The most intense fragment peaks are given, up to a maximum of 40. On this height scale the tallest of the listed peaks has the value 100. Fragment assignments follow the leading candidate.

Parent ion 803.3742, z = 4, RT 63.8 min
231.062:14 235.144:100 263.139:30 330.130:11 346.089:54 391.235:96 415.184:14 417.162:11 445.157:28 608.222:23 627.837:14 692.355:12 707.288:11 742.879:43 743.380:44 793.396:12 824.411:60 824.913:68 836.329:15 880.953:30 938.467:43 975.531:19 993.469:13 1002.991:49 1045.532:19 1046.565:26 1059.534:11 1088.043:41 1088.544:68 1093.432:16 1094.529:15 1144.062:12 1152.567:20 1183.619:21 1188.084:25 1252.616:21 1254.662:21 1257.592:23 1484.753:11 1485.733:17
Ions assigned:
391.235: y3+ +PFK
975.531: y8+
1046.565: y9+ +A
1183.619: y10+ +H
1254.662: y11+ +A
627.837: y11++
692.355: y12++ +E
1484.753: y13+ +T
742.879: y13++
824.411: y14++ +Y
880.953: y15++ +L
938.467: y16++ +D
1002.991: y17++ +E
1059.534: y18++ +L
1088.043: y19++ +G
1152.567: y20++ +E
1188.084: y21++ +A
1252.616: y22++ +E
263.139: b2+ +YV
608.222: b5+ +DDD
707.288: b6+ +V
836.329: b7+ +E
1093.432: b10+ +AEG
1144.062: y20-NH3++
235.144: a2+
231.062: int DD
330.130: int VDD
346.089: int DDD
415.184: int DVEA
445.157: int VDDD
743.380: y13++ isotope
824.913: y14++ isotope
1088.544: y19++ isotope
Possible sequences:
1. YVDDDVEAEGLEDLYTEAHAAIREDPFK (confidence 99%)
Mods: none
Theoretical neutral mass: 3209.4677 Da
Mass error: +0.0 ppm
Explained intensity: 91%
Bond coverage: 18 of 27
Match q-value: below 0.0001
Taxon: Gibberella zeae

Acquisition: Taxonomy: Fusarium graminearum. Sample conditions: extract: stress granule-enriched fraction. The digesting enzyme was trypsin. Data were collected on Q Exactive.